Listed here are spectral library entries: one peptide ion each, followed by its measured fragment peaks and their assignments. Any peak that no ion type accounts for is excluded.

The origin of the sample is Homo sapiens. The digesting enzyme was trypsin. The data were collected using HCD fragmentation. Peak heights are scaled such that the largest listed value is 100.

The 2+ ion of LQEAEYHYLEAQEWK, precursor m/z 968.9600
110.072 16 imm. H
129.103 29 y1-H2O
130.087 11 y1-NH3
147.113 52 y1
159.092 61 imm. W
225.124 17 b2-NH3
242.150 97 b2
315.182 17 y2-H2O
329.148 17 int(QEA)
333.193 100 y2
371.194 23 b3
444.221 16 y3-H2O
661.332 33 y5
871.403 27 b7
903.463 31 y7
1034.459 64 b8
1066.524 31 y8
1203.586 79 y9
1366.651 57 y10
1604.737 47 b13
1695.759 21 y13
1696.756 29 y13 isotope
Confidence: very strong, 99%

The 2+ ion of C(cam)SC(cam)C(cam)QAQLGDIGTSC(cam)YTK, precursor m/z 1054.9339
133.044 16 a1
136.077 5 imm. Y
248.069 9 b2
248.160 10 y2
321.069 11 int(C(cam)C(cam))
390.092 17 b3-H2O
408.101 35 b3
411.224 10 y3
449.129 14 int(C(cam)C(cam)Q)
571.261 16 y4
658.288 12 y5
696.194 12 b5
750.206 13 b6-NH3
767.223 10 b6
816.357 75 y7
929.446 34 y8
1044.470 13 y9
1101.486 100 y10
1214.582 57 y11
1325.618 31 y12-NH3
1413.667 34 y13
Confidence: very strong, 99%